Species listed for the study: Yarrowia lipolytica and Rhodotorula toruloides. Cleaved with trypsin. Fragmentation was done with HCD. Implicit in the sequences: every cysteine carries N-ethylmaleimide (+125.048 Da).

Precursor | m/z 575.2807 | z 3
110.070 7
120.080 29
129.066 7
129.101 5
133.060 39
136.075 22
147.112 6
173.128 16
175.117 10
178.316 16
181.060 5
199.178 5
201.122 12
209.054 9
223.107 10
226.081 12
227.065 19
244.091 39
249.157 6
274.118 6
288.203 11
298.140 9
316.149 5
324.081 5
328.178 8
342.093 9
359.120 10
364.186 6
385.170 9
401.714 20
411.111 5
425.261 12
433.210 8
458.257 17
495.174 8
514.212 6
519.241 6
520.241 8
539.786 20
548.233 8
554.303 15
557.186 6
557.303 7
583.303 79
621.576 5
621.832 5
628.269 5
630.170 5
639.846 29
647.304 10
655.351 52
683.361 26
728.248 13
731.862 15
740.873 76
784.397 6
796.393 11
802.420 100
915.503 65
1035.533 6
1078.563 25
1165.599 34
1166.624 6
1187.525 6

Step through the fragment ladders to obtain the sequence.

The precursor, m/z 575.2807 with charge state 3+, has neutral mass 1722.820 Da.

Series: y; read from: C-terminus; start: water plus a proton (19.018):
y1 175.117: +156.099 = R
y2 288.203: +113.086 = L/I
y3 425.261: +137.058 = H
y4 554.303: +129.042 = E
y5 655.351: +101.048 = T
y6 802.420: +147.069 = F
y7 915.503: +113.083 = L/I
y8 1078.563: +163.060 = Y
y9 1165.599: +87.036 = S
Difference between MH+ and the last y ion: 558.23 = a gap of unknown composition

b ions read from the N-terminal end; the starting point is a proton (1.007):
b2 244.091: +243.084 = possibly D + Q, or E + N, or G + W
b3 359.120: +115.029 = D

b 359.120 plus y 1165.599 differs from the neutral mass plus two protons by 200.12 = possibly L/I + S, or T + V

Combined: <243.084>D<200.12>SYLFTEHLR. These steps give only the mass of each gap. Leu and Ile weigh the same, so both are written L.

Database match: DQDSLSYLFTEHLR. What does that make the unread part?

The gap of 243.084 is DQ, calculated 243.086.
The gap of 200.12 is SL, calculated 200.116.
Peptide mass: 1722.821 Da (calculated).

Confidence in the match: very strong, 99%
Interpreted peaks: immonium H at 110.070, immonium F at 120.080, immonium Y at 136.075, int SL-CO at 173.128, y1 at 175.117, int SL at 201.122, b2-H2O at 226.081, b2-NH3 at 227.065, b2 at 244.091, y2 at 288.203, int DSL-H2O at 298.140, int DSL at 316.149, y5(2+) at 328.178, b3-NH3 at 342.093, b3 at 359.120, int LSY at 364.186, y6(2+) at 401.714, y3 at 425.261, y7(2+) at 458.257, y8(2+) at 539.786, y4 at 554.303, y9(2+) at 583.303, y10(2+) at 639.846, y5 at 655.351, y11(2+) at 683.361, y12-H2O(2+) at 731.862, y12(2+) at 740.873, y13-NH3(2+) at 796.393, y6 at 802.420, y7 at 915.503, y8 at 1078.563, y9 at 1165.599